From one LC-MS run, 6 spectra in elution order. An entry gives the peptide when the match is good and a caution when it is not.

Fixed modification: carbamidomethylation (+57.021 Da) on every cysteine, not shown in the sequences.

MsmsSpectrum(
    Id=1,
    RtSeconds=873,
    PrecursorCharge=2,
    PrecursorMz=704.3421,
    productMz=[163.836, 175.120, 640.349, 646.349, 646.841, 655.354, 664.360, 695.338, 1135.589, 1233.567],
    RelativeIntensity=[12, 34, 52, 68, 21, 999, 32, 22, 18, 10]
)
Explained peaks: {"175.12": "y1 +R", "1233.57": "b12", "1135.59": "b12-98", "655.35": "prec-98^2+", "695.34": "prec-18^2+"}
Interpretation: PGST(ph)PSRPSSAKR
Confidence in the match: 0.10
Alternative assignments: PGSTPSRPSS(ph)AKR, probability 0.10; PGS(ph)TPSRPSSAKR, probability 0.10; PGSTPSRPS(ph)SAKR, probability 0.10; anything else, probability 0.60

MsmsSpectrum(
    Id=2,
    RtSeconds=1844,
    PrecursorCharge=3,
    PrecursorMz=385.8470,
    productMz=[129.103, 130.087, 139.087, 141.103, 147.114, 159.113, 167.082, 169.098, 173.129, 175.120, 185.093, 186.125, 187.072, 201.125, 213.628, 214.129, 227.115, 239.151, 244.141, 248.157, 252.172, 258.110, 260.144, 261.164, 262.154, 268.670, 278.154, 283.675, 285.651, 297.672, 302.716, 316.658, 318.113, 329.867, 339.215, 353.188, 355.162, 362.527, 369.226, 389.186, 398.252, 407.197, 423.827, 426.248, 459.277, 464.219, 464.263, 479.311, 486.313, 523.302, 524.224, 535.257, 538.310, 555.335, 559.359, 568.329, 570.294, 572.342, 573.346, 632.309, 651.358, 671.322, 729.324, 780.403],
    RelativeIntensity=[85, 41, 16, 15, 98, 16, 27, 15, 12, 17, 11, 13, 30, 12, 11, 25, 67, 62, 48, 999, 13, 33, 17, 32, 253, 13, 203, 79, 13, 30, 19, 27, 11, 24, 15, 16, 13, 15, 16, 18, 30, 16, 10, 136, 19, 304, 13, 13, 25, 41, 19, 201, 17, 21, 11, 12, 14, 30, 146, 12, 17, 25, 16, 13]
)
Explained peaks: {"147.11": "y1 +K", "278.15": "y2 +M", "407.20": "y3 +E", "464.22": "y4 +G", "535.26": "y5 +A", "632.31": "y6 +P", "316.66": "y6^2+", "244.14": "b2 +SR", "524.22": "b4 +LS(ph)", "129.10": "y1-18", "130.09": "y1-17", "260.14": "y2-18", "389.19": "y3-18", "227.12": "b2-17", "339.22": "b3-18", "426.25": "b4-98", "213.63": "b4-98^2+", "523.30": "b5-98", "262.15": "b5-98^2+", "297.67": "b6-98^2+", "651.36": "b7-98", "780.40": "b8-98", "353.19": "prec-98^3+", "141.10": "internal PA-28", "169.10": "internal PA", "187.07": "internal GE", "258.11": "internal AGE", "318.11": "internal GEM", "355.16": "internal PAGE"}
Interpretation: SRLS(ph)PAGEMK
Confidence in the match: 0.99
Intensity explained: 50%

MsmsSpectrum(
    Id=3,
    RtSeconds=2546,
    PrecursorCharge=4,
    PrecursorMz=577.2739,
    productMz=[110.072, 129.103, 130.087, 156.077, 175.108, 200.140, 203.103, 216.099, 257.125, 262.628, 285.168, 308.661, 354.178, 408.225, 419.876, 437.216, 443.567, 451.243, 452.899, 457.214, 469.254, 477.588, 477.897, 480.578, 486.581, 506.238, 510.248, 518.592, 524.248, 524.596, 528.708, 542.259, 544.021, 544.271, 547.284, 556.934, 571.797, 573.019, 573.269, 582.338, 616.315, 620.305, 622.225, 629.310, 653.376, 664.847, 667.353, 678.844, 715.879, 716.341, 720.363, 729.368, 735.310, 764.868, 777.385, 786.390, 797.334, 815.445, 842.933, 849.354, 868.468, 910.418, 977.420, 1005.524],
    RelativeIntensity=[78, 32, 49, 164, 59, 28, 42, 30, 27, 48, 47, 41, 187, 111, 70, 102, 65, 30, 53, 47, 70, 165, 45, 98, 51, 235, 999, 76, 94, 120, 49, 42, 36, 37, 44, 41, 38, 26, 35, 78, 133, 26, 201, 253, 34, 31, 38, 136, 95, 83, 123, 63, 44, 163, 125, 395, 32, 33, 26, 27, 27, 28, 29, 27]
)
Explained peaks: {"156.08": "y1 +H", "257.13": "y2 +T", "354.18": "y3 +P", "622.23": "y5 +ST(ph)", "735.31": "y6 +I", "849.35": "y7 +N", "506.24": "y18^4+", "285.17": "b2 +RQ", "469.25": "b4 +PS", "582.34": "b5 +I", "653.38": "b6 +A", "868.47": "b8 +SQ", "1005.52": "b9 +H", "571.80": "b10^2+ +H", "629.31": "b11^2+ +D", "419.88": "b11^3+", "678.84": "b12^2+ +V", "452.90": "b12^3+", "729.37": "b13^2+ +T", "486.58": "b13^3+", "786.39": "b14^2+ +N", "524.60": "b14^3+", "842.93": "b15^2+ +I", "437.22": "y4-98", "524.25": "y5-98", "262.63": "y5-98^2+", "910.42": "y16-18^2+", "451.24": "b4-18", "620.31": "b11-18^2+", "720.36": "b13-18^2+", "777.39": "b14-18^2+", "573.02": "prec-17^4+", "216.10": "internal SQ", "110.07": "immonium H", "573.27": "prec-17^4+ M+1"}
Interpretation: RQPSIASQHHDVTNIST(ph)PTH
Confidence in the match: 0.95
Intensity explained: 53%
Peptide ends: one end was not made by the enzyme

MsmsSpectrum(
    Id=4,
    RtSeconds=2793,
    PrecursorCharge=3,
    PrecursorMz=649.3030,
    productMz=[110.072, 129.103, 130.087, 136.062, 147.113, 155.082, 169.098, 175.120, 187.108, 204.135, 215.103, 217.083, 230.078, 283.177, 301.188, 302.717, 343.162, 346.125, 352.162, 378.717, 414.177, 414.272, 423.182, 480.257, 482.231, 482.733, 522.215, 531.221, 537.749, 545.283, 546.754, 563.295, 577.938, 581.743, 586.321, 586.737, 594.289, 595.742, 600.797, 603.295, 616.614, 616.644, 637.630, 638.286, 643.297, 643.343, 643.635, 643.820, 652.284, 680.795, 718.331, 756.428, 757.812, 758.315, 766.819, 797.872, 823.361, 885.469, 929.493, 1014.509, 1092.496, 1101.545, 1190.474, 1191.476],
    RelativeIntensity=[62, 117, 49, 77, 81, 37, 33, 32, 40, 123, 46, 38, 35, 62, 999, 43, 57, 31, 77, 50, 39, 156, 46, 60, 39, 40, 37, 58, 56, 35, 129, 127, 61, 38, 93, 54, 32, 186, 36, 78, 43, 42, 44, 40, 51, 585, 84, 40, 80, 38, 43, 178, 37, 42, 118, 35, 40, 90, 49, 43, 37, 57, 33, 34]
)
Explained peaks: {"147.11": "y1 +K", "204.14": "y2 +G", "301.19": "y3 +P", "414.27": "y4 +I", "586.32": "y6 +GD", "643.34": "y7 +G", "756.43": "y8 +L", "378.72": "y8^2+", "885.47": "y9 +E", "1014.51": "y10 +E", "1101.55": "y11 +S", "797.87": "y15^2+", "577.94": "y16^3+ +H", "215.10": "b2 +VN(deam)", "352.16": "b3 +H", "480.26": "b4 +K", "423.18": "b7^2+ +TPS(ph)", "531.22": "b9^2+ +SE", "1190.47": "b10 +E", "595.74": "b10^2+", "652.28": "b11^2+ +L", "680.80": "b12^2+ +G", "766.82": "b14^2+ +GD", "823.36": "b15^2+ +I", "129.10": "y1-18", "130.09": "y1-17", "283.18": "y3-18", "563.30": "b5-18", "414.18": "b7-18^2+", "482.23": "b9-98^2+", "522.22": "b9-18^2+", "1092.50": "b10-98", "546.75": "b10-98^2+", "586.74": "b10-18^2+", "603.30": "b11-98^2+", "757.81": "b14-18^2+", "187.11": "a2", "616.64": "prec-98^3+", "643.30": "prec-18^3+", "155.08": "internal PG", "217.08": "internal SE", "230.08": "internal GGD", "343.16": "internal LGGD", "346.13": "internal SEE", "110.07": "immonium H", "482.73": "b9-98^2+ M+1", "643.64": "prec-18^3+ M+1", "758.32": "b14-18^2+ M+1", "1191.48": "b10 M+1"}
Interpretation: VN(deam)HKTPS(ph)SEELGGDIPGK
Confidence in the match: 0.90
Intensity explained: 88%

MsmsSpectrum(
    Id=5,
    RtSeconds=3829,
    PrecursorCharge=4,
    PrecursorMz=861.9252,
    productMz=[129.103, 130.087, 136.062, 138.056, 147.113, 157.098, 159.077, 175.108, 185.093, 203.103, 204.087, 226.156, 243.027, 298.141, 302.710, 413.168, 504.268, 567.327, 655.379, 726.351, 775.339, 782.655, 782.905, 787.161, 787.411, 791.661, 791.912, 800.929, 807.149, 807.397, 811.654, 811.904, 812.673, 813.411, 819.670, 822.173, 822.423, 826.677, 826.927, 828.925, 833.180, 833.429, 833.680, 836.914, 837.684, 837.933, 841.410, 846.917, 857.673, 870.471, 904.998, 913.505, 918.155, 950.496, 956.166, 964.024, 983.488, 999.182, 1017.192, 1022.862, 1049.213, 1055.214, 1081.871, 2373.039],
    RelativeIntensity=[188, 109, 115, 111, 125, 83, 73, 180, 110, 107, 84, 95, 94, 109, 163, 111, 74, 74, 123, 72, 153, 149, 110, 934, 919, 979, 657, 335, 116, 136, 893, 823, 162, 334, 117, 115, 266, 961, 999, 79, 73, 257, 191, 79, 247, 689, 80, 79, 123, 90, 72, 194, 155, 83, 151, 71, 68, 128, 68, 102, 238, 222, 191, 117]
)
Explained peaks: {"147.11": "y1 +K", "655.38": "y7", "870.47": "y9 +SQ", "504.27": "y10^2+ +H", "800.93": "y16^2+", "913.51": "y18^2+ +PK", "964.02": "y19^2+ +T", "129.10": "y1-18", "130.09": "y1-17", "905.00": "y18-17^2+", "185.09": "b2-98", "857.67": "prec-17^4+"}
Interpretation: T(ph)TPAEN(deam)GVNHTTTLTPKPPSQALHSQPAPGSVK
Confidence in the match: 0.65
Alternative assignments: T(ph)TPAENGVN(deam)HTTTLTPKPPSQALHSQPAPGSVK, probability 0.10; anything else, probability 0.25

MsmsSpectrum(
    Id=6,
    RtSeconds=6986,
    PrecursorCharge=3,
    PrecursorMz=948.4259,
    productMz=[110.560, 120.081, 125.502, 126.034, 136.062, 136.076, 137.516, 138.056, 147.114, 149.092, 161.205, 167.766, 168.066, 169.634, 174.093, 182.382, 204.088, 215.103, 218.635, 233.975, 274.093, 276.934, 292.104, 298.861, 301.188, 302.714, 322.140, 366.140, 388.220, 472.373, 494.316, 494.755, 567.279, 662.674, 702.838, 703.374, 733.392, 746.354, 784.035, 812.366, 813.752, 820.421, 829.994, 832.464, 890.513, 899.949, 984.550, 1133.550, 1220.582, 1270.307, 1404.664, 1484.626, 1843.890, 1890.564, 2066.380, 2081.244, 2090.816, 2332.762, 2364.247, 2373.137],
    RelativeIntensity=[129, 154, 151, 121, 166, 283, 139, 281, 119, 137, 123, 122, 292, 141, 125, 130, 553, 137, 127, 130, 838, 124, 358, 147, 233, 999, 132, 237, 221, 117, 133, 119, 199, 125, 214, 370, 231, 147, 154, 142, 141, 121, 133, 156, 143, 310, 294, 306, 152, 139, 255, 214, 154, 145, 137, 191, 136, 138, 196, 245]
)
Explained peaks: {"147.11": "y1 +K", "301.19": "y3 +PG", "388.22": "y4 +S", "733.39": "y7 +PTF", "820.42": "y8 +S", "1133.55": "y11 +PSE", "567.28": "y11^2+", "1220.58": "y12 +S", "1404.66": "y14 +PS", "702.84": "y14^2+", "746.35": "y15^2+ +S", "899.95": "y18^2+ +PPL", "322.14": "b3 +AYS", "120.08": "immonium F", "136.08": "immonium Y"}
Interpretation: AYSYFASSS(ph)PPLSPSSPSESPTFSPGK picked at isotope +1
Confidence in the match: 0.35
Alternative assignments: AYSYFAS(ph)SSPPLSPSSPSESPTFSPGK picked at isotope +1, probability 0.20; AYSY(ph)FASSSPPLSPSSPSESPTFSPGK picked at isotope +1, probability 0.15; AYSYFASS(ph)SPPLSPSSPSESPTFSPGK picked at isotope +1, probability 0.10; anything else, probability 0.20

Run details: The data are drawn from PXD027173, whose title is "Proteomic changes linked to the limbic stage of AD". Taxon: Homo sapiens. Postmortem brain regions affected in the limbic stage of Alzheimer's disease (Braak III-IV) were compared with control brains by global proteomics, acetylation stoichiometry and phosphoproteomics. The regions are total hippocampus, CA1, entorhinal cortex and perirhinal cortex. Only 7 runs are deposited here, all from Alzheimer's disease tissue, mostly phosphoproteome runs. Conditions of this sample: material: brain tissue, perirhinal cortex; clinical group: Alzheimer's disease (Braak stage III-IV); extract: Fe(III)-IMAC phosphopeptide enrichment. Protein digestion was performed with trypsin. Acquisition: HCD on Q Exactive HF.